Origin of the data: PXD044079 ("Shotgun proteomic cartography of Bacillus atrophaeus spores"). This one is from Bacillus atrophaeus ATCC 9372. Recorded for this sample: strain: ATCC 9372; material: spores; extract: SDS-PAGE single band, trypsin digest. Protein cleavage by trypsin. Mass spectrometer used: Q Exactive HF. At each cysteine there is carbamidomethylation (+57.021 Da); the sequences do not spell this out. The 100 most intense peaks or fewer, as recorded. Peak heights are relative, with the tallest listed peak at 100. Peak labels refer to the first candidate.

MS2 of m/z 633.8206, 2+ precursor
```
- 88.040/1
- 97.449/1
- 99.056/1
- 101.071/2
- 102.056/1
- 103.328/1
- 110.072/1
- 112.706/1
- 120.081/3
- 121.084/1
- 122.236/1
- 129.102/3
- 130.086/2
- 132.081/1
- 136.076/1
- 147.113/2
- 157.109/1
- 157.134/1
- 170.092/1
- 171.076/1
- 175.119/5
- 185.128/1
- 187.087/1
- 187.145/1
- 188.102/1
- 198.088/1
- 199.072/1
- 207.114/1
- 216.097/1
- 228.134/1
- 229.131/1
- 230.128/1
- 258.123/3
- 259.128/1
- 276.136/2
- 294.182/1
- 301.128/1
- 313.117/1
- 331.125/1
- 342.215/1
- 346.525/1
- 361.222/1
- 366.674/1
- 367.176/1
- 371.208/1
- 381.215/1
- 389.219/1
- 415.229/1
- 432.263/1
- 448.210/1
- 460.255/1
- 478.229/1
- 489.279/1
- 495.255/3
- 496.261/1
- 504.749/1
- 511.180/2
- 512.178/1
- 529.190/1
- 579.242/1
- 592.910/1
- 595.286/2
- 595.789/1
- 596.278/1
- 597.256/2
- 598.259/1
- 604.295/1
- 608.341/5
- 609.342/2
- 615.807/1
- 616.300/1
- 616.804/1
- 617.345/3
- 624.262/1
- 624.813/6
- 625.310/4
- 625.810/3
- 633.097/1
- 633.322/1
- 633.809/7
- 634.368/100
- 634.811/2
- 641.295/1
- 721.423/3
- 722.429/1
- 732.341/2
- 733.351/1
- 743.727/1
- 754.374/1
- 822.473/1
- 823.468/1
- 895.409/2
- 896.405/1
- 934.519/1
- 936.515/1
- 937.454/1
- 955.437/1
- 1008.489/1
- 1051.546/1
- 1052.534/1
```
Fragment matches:
624.813 → prec-H2O²⁺
608.341 → y5
625.310 → prec-H2O²⁺+i
495.255 → y4
129.102 → y1-H2O
625.810 → prec-H2O²⁺+2i
721.423 → y6
120.081 → imm(F)
147.113 → y1
101.071 → a1
609.342 → y5+i
130.086 → y1-NH3
529.190 → b5-NH3
460.255 → y8-NH3²⁺
1051.546 → y9
822.473 → y7
381.215 → y3
199.072 → b2-NH3
722.429 → y6+i
216.097 → b2
478.229 → y4-NH3
88.040 → imm(D)
294.182 → y2
641.295 → b6-H2O
496.261 → y4+i
198.088 → b2-H2O
955.437 → b9-H2O
754.374 → b7-H2O
361.222 → y6²⁺
936.515 → y8
313.117 → b3-H2O
228.134 → internal-IN
188.102 → a2
121.084 → imm(F)+i
331.125 → b3
Rank 1: QSDNTIINSFK
Probability correct: 0.99
Modifications: none | Theoretical neutral mass: 1265.6252 Da | Mass error: +1.2 ppm | Matched intensity: 25% | Backbone bonds with an ion: 9 of 10 | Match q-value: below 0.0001 | Taxon: Bacillus atrophaeus | Observed mass: 1265.627 Da | Order not shown by the fragments: Q1-S2